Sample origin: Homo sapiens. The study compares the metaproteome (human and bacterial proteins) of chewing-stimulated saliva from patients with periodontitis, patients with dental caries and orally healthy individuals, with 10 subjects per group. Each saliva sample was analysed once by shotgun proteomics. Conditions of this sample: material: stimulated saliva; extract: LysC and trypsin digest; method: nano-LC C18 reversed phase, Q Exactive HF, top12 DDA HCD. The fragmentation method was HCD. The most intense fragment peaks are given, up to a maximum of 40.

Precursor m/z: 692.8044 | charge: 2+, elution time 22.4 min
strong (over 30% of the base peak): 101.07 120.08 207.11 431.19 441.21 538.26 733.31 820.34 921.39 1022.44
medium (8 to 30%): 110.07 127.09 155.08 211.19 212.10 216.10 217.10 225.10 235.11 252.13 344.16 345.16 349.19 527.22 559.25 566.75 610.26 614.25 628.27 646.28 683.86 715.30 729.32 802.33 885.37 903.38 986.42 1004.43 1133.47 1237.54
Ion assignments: 101.07 immonium Q, 110.07 immonium H, 120.08 immonium F, 207.11 a(2), 216.10 internal SQ, 217.10 b(2)-H2O, 225.10 internal HS, 235.11 b(2), 345.16 b(3)-H2O, 431.19 y(4), 559.25 y(5), 566.75 y(11)-H2O 2+, 610.26 y(12)-H2O 2+, 628.27 y(6)-H2O, 646.28 y(6), 715.30 y(7)-H2O, 733.31 y(7), 802.33 y(8)-H2O, 820.34 y(8), 903.38 y(9)-H2O, 921.39 y(9), 1004.43 y(10)-H2O, 1022.44 y(10), 1133.47 y(11)-NH3, 1237.54 y(12)
Assignment: FSQTTSSSQHSST (confident)
Elemental formula: C55H85N17O25 | Matched intensity: 71% | Cleavages seen: 9 of 12 | Protein: Keratin, type II cytoskeletal 2 oral (KRT76, Q01546) | Location: 625-637 | Species: Homo sapiens | Precursor neutral mass: 1383.594 Da | Residues whose order the peaks leave open: H10-T13